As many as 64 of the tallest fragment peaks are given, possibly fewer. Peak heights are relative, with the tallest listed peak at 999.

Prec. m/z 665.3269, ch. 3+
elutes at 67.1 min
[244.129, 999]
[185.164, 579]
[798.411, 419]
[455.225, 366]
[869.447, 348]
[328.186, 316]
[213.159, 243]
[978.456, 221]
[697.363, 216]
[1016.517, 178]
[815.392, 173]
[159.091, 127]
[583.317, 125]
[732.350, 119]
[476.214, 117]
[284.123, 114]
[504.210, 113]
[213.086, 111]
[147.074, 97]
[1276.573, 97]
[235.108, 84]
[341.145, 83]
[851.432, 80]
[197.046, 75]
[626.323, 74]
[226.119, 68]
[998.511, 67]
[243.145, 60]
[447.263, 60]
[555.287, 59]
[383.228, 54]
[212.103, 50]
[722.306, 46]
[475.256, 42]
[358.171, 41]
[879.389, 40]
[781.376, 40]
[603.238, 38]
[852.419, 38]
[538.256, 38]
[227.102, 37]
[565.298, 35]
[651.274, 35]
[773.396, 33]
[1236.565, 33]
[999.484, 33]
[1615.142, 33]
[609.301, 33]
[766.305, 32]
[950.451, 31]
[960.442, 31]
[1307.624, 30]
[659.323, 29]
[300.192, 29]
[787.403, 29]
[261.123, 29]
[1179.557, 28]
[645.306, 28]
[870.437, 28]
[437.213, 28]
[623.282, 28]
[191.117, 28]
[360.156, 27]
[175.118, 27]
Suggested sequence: LVDFPDAGYFATNKPNPQ
ID confidence: 0.99
Not ruled out: -
Modifications: none | Precursor mass error: +0.4 ppm | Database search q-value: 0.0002 | Taxon: Sordaria macrospora | Precursor neutral mass: 1992.959 Da
Assigned peaks:
[244.129, 999] y2
[185.164, 579] a2
[798.411, 419] y7
[455.225, 366] y4
[869.447, 348] y8
[328.186, 316] b3
[213.159, 243] b2
[978.456, 221] b9
[697.363, 216] y6
[1016.517, 178] y9
[815.392, 173] b8
[159.091, 127] none
[583.317, 125] y5
[732.350, 119] none
[476.214, 117] none
[284.123, 114] internal PDA
[504.210, 113] internal PDAGY
[213.086, 111] internal PD
[147.074, 97] y1
[1276.573, 97] none
[235.108, 84] none
[341.145, 83] y3-NH3
[851.432, 80] y8-H2O
[197.046, 75] none
[626.323, 74] none
[226.119, 68] y2-H2O
[998.511, 67] y9-H2O
[243.145, 60] internal NK
[447.263, 60] a4
[555.287, 59] none
[383.228, 54] none
[212.103, 50] internal PN
[722.306, 46] none
[475.256, 42] b4
[358.171, 41] y3
[879.389, 40] none
[781.376, 40] y7-NH3
[603.238, 38] none
[852.419, 38] y8-NH3
[538.256, 38] none
[227.102, 37] y2-NH3
[565.298, 35] none
[651.274, 35] internal PDAGYF
[773.396, 33] none
[1236.565, 33] none
[999.484, 33] y9-NH3
[1615.142, 33] none
[609.301, 33] none
[766.305, 32] none
[950.451, 31] none
[960.442, 31] b9-H2O
[1307.624, 30] y12
[659.323, 29] precursor-H2O^3+
[300.192, 29] a3
[787.403, 29] none
[261.123, 29] none
[1179.557, 28] none
[645.306, 28] none
[870.437, 28] none
[437.213, 28] y4-H2O
[623.282, 28] none
[191.117, 28] none
[360.156, 27] internal DFP
[175.118, 27] none

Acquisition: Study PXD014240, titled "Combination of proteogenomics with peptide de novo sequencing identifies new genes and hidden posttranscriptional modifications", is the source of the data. The specimen is from Sordaria macrospora. Sample conditions: strain: R19027 (wild type); genotype: wild type; genome: PRJNA391581; material: mycelium; time: 7 days; medium: BMM liquid medium; method: trypsin digestion, pH 8. Digestion: trypsin.